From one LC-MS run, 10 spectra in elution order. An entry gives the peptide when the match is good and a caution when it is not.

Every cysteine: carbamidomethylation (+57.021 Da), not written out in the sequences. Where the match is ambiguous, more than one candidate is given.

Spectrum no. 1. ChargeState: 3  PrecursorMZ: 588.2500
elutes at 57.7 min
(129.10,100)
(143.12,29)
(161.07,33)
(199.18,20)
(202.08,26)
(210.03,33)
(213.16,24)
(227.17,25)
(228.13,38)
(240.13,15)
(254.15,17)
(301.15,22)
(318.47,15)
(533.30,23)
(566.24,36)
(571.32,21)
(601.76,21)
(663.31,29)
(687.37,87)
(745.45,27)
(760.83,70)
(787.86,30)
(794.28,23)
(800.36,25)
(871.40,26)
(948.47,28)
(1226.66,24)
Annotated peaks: 663.31 is y6; 800.36 is y7; 871.40 is y8; 566.24 is y10(2+); 601.76 is y11(2+); 787.86 is y15(2+); 161.07 is a2
Interpretation: GMGSLDAMEAHASSQDR - 0.90
PTMs: none
Calculated mass: 1761.7410 Da
Observed mass: 1761.728 Da

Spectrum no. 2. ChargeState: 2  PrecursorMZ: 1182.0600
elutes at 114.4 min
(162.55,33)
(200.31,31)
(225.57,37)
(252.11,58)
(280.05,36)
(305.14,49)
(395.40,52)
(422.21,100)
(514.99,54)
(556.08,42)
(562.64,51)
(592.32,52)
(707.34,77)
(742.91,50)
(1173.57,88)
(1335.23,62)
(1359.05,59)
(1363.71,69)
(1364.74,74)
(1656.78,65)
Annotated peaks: 1656.78 is y15; 252.11 is b2; 422.21 is b4; 592.32 is b6; 707.34 is b7; 305.14 is b3-H2O
Interpretation: HNAVGIDLGTTYSCVGVFMHGK - 0.60 or other - 0.40
Observed mass: 2362.105 Da

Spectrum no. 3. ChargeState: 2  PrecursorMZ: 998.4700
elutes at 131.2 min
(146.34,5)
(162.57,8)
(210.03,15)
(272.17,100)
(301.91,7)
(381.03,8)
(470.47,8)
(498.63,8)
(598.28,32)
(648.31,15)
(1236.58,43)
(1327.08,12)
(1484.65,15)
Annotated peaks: 272.17 is y2; 1236.58 is y10; 598.28 is y5-NH3
Interpretation: ESSLETLGYICQDIDPR - 0.60 or other - 0.40
Observed mass: 1994.925 Da

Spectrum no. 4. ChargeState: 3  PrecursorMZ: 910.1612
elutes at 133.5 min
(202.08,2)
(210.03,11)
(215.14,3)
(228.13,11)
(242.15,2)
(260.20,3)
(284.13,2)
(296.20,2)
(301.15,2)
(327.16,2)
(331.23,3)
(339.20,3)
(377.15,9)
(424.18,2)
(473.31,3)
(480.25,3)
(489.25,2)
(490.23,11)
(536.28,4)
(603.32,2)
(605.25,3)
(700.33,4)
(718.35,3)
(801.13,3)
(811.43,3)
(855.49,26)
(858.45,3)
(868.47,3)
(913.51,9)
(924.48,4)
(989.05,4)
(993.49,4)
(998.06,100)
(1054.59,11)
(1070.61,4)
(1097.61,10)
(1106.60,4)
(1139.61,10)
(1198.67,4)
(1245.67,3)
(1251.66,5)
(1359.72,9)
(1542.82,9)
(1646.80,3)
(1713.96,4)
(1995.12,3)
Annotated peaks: 260.20 is y2; 331.23 is y3; 473.31 is y5; 855.49 is y9; 1070.61 is y11; 1198.67 is y12; 1542.82 is y15; 913.51 is y18(2+); 1097.61 is y22(2+); 228.13 is b2; 989.05 is y20-NH3(2+); 605.25 is b6-NH3; 718.35 is b7-NH3; 242.15 is AIG internal; 284.13 is PGE internal; 339.20 is PAIG internal
Interpretation: LNSGYSIPAIGLGTWQSKPGEVAAAIK - 0.90
PTMs: none
Calculated mass: 2727.4596 Da
Source protein: NADP-dependent oxidoreductase domain-containing protein (CELE_Y39G8B.1, Q9NAI5)
Observed mass: 2727.462 Da

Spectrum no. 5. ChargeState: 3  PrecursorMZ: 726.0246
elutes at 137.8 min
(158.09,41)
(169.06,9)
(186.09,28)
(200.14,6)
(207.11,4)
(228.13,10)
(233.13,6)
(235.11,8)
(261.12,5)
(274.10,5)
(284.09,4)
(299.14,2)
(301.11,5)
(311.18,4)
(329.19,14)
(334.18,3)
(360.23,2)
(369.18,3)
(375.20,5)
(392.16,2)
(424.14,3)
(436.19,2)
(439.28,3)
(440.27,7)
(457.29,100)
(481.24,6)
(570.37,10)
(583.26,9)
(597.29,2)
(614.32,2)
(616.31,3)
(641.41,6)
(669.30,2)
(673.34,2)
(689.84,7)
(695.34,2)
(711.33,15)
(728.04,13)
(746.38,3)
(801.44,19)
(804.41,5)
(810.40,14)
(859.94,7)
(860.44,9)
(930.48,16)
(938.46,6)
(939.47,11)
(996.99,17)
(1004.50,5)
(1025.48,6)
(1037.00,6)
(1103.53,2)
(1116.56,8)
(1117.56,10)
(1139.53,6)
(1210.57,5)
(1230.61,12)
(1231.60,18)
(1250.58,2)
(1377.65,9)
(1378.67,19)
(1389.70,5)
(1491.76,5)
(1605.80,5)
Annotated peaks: 360.23 is y3; 457.29 is y4; 570.37 is y5; 641.41 is y6; 801.44 is y7; 930.48 is y8; 1116.56 is y9; 1230.61 is y10; 186.09 is b2; 301.11 is b3; 439.28 is y4-H2O; 440.27 is y4-NH3; 169.06 is b2-NH3; 284.09 is b3-NH3; 158.09 is a2; 200.14 is LN-CO internal; 228.13 is LN internal; 274.10 is DGT internal; 311.18 is PGR internal; 375.20 is NLF internal; 1117.56 is y9 iso1
Interpretation: NADGTLNLFNWECAIPGRK - 0.99
PTMs: only the fixed ones
Calculated mass: 2175.0531 Da
Source protein: SUMO-conjugating enzyme UBC9 (ubc-9, Q95017)
Observed mass: 2175.052 Da

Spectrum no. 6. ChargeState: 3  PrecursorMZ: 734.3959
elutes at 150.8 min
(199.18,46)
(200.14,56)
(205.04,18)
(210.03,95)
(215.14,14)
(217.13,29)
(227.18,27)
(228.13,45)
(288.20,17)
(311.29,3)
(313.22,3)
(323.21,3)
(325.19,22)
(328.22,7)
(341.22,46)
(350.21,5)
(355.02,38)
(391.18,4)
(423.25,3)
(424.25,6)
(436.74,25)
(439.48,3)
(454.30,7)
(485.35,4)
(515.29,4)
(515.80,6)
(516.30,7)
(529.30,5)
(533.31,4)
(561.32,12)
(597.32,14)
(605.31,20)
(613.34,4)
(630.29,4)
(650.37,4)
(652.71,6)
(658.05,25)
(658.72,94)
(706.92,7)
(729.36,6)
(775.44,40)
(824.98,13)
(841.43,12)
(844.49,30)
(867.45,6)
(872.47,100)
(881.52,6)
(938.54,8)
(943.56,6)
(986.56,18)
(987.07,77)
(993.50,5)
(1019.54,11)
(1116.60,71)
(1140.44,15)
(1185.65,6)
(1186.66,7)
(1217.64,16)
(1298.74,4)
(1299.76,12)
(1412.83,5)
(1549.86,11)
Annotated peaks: 391.18 is y3; 605.31 is y5; 872.47 is y8; 436.74 is y8(2+); 1019.54 is y9; 1116.60 is y10; 1217.64 is y11; 228.13 is b2; 341.22 is b3; 454.30 is b4; 323.21 is b3-H2O; 867.45 is b9-H2O; 200.14 is a2; 313.22 is a3; 328.22 is ITI internal; 597.32 is PGITID internal; 613.34 is PFPGIT internal
Interpretation: NILIASGSEVTPFPGITIDEK - 0.90
PTMs: none
Calculated mass: 2200.1627 Da
Source protein: Dihydrolipoyl dehydrogenase, mitochondrial (dld-1, O17953)
Observed mass: 2200.166 Da

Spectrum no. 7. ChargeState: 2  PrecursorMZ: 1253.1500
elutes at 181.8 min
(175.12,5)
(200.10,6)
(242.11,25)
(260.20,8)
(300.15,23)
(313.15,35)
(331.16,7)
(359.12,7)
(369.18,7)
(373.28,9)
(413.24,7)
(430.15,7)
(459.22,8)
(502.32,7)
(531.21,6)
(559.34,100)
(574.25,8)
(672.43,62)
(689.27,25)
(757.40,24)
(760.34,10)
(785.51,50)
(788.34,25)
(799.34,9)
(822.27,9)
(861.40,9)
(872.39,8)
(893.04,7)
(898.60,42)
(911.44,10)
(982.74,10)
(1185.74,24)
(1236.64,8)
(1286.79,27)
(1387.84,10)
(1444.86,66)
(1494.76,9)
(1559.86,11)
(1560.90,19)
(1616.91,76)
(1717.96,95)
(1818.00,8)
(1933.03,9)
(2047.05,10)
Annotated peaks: 260.20 is y2; 373.28 is y3; 502.32 is y4; 559.34 is y5; 672.43 is y6; 785.51 is y7; 898.60 is y8; 1185.74 is y11; 1286.79 is y12; 1387.84 is y13; 1444.86 is y14; 1616.91 is y16; 1717.96 is y17; 331.16 is b4; 459.22 is b5; 574.25 is b6; 689.27 is b7; 788.34 is b8; 242.11 is b3-H2O; 313.15 is b4-H2O; 760.34 is a8; 200.10 is AQ internal; 300.15 is IGE internal; 359.12 is QDD internal; 430.15 is AQDD internal
Interpretation: ASTAQDDVTGDGTTSTVLLIGELLK - 0.99
PTMs: none
Calculated mass: 2504.2857 Da
Source protein: T-complex protein 1 subunit zeta (cct-6, P46550)
Observed mass: 2504.285 Da

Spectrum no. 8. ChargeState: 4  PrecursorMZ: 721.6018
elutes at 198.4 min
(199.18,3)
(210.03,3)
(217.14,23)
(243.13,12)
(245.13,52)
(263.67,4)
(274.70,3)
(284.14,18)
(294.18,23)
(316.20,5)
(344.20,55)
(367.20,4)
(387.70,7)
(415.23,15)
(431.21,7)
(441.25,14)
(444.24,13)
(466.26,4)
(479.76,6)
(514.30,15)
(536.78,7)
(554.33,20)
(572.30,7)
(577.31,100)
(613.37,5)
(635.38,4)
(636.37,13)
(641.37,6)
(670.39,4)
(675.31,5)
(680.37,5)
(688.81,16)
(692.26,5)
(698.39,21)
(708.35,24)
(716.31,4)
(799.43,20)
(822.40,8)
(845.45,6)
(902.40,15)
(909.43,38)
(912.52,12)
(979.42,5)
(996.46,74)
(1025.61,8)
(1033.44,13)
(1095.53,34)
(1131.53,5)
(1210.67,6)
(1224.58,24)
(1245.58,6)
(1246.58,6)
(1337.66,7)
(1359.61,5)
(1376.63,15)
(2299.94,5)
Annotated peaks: 294.18 is y2; 577.31 is y4; 708.35 is y5; 822.40 is y6; 909.43 is y7; 996.46 is y8; 1095.53 is y9; 1224.58 is y10; 1337.66 is y11; 415.23 is b4; 514.30 is b5; 217.14 is PF-CO internal; 243.13 is LE internal; 245.13 is PF internal; 284.14 is PW internal; 344.20 is VPF internal; 431.21 is PWF internal; 441.25 is PFVP internal; 554.33 is PFVPI internal; 641.37 is PFVPIS internal
Interpretation: AVPFVPISGFNGDNMLEVSSNMPWFK - 0.90
PTMs: none
Calculated mass: 2882.3772 Da
Source protein: Elongation factor 1-alpha (eef-1A.1, P53013)
Observed mass: 2882.378 Da

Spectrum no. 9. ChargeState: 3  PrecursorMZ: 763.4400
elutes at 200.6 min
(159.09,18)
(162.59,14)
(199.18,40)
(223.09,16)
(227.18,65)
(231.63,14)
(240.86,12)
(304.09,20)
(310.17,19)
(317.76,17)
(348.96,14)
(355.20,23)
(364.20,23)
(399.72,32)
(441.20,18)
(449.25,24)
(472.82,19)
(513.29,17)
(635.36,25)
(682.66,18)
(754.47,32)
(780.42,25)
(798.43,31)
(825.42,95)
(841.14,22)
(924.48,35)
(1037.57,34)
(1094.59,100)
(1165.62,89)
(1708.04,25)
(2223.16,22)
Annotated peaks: 310.17 is y2; 825.42 is y6; 924.48 is y7; 1037.57 is y8; 1094.59 is y9; 1165.62 is y10; 227.18 is b2; 199.18 is a2
Interpretation: IIPAIATTTAAVAGLVCIELYK - 0.90
PTMs: only the fixed ones
Calculated mass: 2287.2861 Da
Source protein: E1 ubiquitin-activating enzyme (uba-1, Q27481)
Observed mass: 2287.298 Da

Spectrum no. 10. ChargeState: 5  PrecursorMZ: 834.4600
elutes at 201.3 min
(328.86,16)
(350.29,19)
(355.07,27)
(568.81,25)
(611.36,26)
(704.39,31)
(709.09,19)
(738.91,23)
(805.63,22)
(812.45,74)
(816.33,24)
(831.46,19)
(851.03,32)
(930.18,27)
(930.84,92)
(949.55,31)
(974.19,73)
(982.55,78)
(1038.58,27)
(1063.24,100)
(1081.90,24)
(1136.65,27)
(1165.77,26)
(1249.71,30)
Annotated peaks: 949.55 is y8; 738.91 is y13(2+); 930.18 is y25(3+); 1081.90 is y30(3+); 812.45 is b8; 982.55 is b10; 1136.65 is b12; 568.81 is b12(2+); 1249.71 is b13; 974.19 is b28(3+); 831.46 is y7-NH3
Interpretation: TGKPLSVELGPGIMGSIFDGIQRPLKDIADITQSIYIPK - 0.60 or other - 0.40
Observed mass: 4167.264 Da

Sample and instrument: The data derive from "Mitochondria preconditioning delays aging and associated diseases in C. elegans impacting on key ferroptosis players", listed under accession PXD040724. Source organism: Caenorhabditis elegans. The study asks whether mild iron depletion, through frataxin silencing or the iron chelator bipyridine, protects C. elegans against hypoxia-, age- and proteotoxicity-induced neuromuscular decline, possibly by counteracting ferroptosis. Proteomics of worm lysates was used to examine the mechanism. Conditions of this sample: material: whole worms; extract: tryptic digest of worm lysate. Digest: trypsin. Which instrument? Q Exactive.